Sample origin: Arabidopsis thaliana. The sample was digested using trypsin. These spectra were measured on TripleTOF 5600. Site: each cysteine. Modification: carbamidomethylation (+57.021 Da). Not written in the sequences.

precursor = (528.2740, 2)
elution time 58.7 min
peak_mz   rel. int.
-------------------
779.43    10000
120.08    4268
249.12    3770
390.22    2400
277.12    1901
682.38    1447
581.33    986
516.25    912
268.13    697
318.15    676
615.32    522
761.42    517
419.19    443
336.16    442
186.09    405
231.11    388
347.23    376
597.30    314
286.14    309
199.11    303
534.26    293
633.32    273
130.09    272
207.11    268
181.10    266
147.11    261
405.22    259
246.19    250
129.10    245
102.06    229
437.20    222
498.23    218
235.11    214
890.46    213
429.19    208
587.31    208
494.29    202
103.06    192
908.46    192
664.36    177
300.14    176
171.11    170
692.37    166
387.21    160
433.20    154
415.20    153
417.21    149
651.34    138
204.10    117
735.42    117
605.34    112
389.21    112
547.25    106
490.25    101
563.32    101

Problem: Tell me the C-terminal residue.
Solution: K, that is, lysine.

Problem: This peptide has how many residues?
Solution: Number of residues: 9.

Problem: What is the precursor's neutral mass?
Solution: In daltons, 1054.533, from (m/z − 1.00728) × 2.

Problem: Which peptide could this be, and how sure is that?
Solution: FEPTSFTVK (confidence 0.99)

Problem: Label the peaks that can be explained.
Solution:
ion	m/z
imm F	120.08
y1-H2O	129.10
y1-NH3	130.09
y1	147.11
int PT-CO	171.11
int PT-H2O	181.10
int PT	199.11
a2	249.12
int PTS-H2O	268.13
b2	277.12
int PTS	286.14
int TSF-H2O	318.15
int TSF	336.16
y3	347.23
y7(2+)	390.22
y4	494.29
int PTSFT	534.26
y5-H2O	563.32
y5	581.33
int PTSFTV	633.32
y6-H2O	664.36
y6	682.38
y7-H2O	761.42
y7	779.43
y8-H2O	890.46
y8	908.46

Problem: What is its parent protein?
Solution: Oxygen-evolving enhancer protein 1-1, chloroplastic (PSBO1, P23321), residues 138 to 146; the same sequence is also encoded elsewhere (other genes: 5).

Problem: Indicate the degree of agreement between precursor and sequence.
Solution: Expected m/z 528.2740; deviation -0.1 ppm.

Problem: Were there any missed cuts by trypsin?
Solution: There are none.